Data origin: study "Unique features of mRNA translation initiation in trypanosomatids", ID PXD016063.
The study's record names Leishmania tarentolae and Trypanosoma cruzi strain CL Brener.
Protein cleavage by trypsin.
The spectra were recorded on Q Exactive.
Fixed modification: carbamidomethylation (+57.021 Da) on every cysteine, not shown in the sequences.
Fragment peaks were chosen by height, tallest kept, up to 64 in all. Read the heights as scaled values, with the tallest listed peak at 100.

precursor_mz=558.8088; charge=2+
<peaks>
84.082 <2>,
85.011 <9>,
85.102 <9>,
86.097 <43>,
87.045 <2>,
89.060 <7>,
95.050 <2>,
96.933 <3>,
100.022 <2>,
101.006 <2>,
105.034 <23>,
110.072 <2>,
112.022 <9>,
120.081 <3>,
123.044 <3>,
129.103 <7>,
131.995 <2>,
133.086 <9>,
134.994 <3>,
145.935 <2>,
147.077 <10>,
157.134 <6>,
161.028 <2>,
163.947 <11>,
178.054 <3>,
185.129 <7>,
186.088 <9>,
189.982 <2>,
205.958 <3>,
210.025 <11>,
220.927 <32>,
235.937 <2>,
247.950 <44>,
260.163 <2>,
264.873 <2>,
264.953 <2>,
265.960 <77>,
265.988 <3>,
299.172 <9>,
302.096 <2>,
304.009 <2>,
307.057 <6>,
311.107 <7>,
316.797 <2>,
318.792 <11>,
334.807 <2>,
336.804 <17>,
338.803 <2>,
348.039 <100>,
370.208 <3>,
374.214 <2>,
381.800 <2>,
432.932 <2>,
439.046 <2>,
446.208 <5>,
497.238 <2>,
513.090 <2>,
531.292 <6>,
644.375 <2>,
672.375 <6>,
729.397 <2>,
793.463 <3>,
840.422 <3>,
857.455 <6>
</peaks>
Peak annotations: 86.097 is imm. L/I, 147.077 is y2, 157.134 is a2, 185.129 is b2, 260.163 is y3, 299.172 is b3, 370.208 is y4-H2O, 446.208 is b4, 672.375 is b6, 729.397 is b7, 793.463 is b8-CH4SO, 840.422 is b8-NH3, 857.455 is b8
Top candidate: ALNM(+15.99)LLGQLAG [confident]
Modified residues: oxidation on M4; Elemental formula: C48H85N13O15S; Theoretical neutral mass: 1115.6009 Da; Precursor mass error: +1.9 ppm; Matched intensity: 18%; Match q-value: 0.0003; Measured neutral mass: 1115.603 Da